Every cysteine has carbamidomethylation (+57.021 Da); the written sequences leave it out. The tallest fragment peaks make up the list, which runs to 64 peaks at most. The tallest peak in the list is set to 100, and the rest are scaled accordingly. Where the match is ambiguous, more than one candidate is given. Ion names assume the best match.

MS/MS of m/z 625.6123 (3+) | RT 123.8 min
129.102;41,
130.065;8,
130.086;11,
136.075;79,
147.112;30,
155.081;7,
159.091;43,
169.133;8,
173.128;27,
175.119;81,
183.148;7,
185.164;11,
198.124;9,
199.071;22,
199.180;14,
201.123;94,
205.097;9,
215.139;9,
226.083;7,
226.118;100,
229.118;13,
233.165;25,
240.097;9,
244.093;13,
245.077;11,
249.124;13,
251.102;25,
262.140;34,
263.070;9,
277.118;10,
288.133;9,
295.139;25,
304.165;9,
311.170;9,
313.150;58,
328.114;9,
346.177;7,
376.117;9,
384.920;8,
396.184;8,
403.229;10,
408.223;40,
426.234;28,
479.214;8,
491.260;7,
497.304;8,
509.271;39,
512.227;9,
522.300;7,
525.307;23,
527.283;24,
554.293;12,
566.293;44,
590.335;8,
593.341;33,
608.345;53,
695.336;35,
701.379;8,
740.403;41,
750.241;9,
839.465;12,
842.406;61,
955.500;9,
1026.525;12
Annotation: 175.119 y(1) +R; 403.229 y(3) +ID; 566.293 y(4) +Y; 695.336 y(5) +E; 842.406 y(6) +F; 1026.525 y(8) +AI; 244.093 b(2) +NE; 750.241 b(6); 554.293 y(9)-H2O(2+); 226.083 b(2)-H2O; 376.117 int. DEM; 136.075 Imm-Y
Proposed peptide: NEDEMMVAIFEYIDR
Match probability: 99%
Modified residues: none | Theoretical neutral mass: 1873.8226 Da | Error: -4.0 ppm | Intensity explained: 25% | Cleavages seen: 8 of 14 | Protein match: 5'-3' exoribonuclease 2 (XRN2, Q9H0D6) | Species: Homo sapiens | Neutral mass: 1873.815 Da | Order not fixed by the main ion series: N1-E2, D3-M6, A8-I9, I13-D14

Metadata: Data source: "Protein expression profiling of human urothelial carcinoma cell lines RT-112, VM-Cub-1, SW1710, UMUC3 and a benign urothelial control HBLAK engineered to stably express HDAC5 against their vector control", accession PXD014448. Taxonomy: Homo sapiens. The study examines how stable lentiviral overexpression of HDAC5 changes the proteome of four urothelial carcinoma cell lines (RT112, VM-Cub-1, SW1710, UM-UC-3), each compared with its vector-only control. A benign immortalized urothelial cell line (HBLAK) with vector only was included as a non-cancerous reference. Sample details: strain: VM-CUB-1; material: cultured cells; genotype: HDAC5 overexpression (lentiviral); health: urothelial carcinoma; medium: DMEM GlutaMAX with 10% fetal calf serum. The peptides come from proteins digested with trypsin. Note that the data were acquired on Q Exactive with HCD fragmentation.